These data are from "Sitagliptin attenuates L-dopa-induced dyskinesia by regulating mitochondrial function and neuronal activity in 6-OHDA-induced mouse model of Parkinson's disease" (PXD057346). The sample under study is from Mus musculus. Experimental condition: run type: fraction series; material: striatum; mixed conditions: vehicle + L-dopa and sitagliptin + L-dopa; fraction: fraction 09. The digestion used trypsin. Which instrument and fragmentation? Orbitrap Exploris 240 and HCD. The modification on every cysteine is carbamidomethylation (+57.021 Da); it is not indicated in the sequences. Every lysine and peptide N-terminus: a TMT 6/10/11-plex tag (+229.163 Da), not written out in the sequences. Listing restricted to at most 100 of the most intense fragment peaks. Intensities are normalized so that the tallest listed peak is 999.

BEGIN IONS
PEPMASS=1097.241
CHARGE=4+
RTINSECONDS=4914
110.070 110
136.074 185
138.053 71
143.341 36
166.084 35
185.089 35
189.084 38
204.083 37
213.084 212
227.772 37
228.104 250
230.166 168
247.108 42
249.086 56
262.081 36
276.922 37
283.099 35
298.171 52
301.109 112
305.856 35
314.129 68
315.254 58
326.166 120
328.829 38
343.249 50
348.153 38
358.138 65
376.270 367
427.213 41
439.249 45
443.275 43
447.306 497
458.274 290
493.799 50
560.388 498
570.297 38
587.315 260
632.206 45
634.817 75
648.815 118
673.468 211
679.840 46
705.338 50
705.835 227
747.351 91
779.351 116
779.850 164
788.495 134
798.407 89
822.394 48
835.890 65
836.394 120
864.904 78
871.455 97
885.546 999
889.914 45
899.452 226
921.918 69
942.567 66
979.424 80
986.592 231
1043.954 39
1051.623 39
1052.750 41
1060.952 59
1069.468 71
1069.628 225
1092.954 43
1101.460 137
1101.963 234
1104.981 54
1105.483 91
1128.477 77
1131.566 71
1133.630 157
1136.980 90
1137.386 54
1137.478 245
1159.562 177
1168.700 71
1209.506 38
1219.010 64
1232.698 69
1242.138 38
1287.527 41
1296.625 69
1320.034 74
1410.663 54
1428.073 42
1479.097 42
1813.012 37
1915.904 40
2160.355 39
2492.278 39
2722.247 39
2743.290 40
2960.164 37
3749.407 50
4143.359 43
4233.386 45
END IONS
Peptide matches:
1) IDEPNTPYHNM(+15.99)IGDDEDAYSDSEGNEVM(+15.99)TPDILAK (99%)
Modifications: oxidation on M11 and oxidation on M28
Elemental formula: C180[13C]8H287N43[15N]2O71S2
Share of listed intensity explained: 74%
Backbone bonds with an ion: 24 of 34
Precursor neutral mass: 4384.935 Da
Residues the ladder does not order: P4-N5, P7-Y8, G13-D14, Y19-E26
Peak assignments: 885.546 = y6 | 560.388 = y3 | 447.306 = y2 | 376.270 = y1 | 458.274 = b2 | 587.315 = b3 | 1101.963 = b17++ isotope | 986.592 = y7 | 705.835 = b10++ | 899.452 = b6 | 1069.628 = y8-CH4SO | 213.084 = int PD | 673.468 = y4 | 136.074 = Y immonium | 1159.562 = b8 | 230.166 = cleaved tag | 779.850 = b11++ isotope | 1133.630 = y8 | 1101.460 = b17++ | 788.495 = y5 | 836.394 = b12++ isotope | 326.166 = int PDI | 648.815 = b9++ | 779.351 = b11++ | 301.109 = int EGN | 110.070 = H immonium | 871.455 = a6 | 1136.980 = b18++ | 798.407 = b5 | 979.424 = b15++ | 1168.700 = y9-CH4SO | 1131.566 = a8 | 1296.625 = b9 | 921.918 = b14++ | 1232.698 = y9 | 314.129 = int TPD | 835.890 = b12++ | 315.254 = a1 | 249.086 = int M(+15.99)T | 1410.663 = b10 | 343.249 = b1 | 493.799 = y7++ | 439.249 = int PDIL | 1092.954 = b17-NH3++ | 443.275 = y6++ | 247.108 = int VM(+15.99) | 427.213 = int TPDI | 1043.954 = b16++ | 348.153 = int VM(+15.99)T | 1209.506 = b19-H2O++ | 262.081 = int NM(+15.99) | 185.089 = int PD-CO | 283.099 = int EGN-H2O